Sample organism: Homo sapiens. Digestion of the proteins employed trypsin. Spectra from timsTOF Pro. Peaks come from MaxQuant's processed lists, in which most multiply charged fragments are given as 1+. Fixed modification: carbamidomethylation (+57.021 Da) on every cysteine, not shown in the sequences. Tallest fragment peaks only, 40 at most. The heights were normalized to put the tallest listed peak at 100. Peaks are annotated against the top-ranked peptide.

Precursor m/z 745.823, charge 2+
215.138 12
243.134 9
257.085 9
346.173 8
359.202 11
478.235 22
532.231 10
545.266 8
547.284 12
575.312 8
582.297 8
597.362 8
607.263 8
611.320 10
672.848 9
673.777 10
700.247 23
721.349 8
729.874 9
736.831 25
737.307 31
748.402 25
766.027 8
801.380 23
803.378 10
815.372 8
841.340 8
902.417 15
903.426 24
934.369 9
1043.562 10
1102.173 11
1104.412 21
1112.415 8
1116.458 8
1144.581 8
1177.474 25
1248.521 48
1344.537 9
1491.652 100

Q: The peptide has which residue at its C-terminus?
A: K (lysine).

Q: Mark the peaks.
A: 478.24 y(4) | 801.38 y(6) | 902.42 y(7) | 1177.47 y(9) | 1248.52 y(10) | 243.13 b(2) | 1344.54 b(11) | 215.14 a(2) | 736.83 parent-H2O²⁺ | 737.31 parent-NH3²⁺

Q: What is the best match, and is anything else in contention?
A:
* ELADCTWHMAEK (almost certain)

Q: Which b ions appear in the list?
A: b2 and b11.

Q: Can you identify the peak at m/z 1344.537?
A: Peak at m/z 1344.537, assigned b(11): the first 11 residues (ELADCTWHMAE), charge 1+.

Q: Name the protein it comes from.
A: Receptor activity-modifying protein 1 (RAMP1, O60894), residues 68 to 79.

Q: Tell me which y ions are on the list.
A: y4, y6, y7, y9 and y10.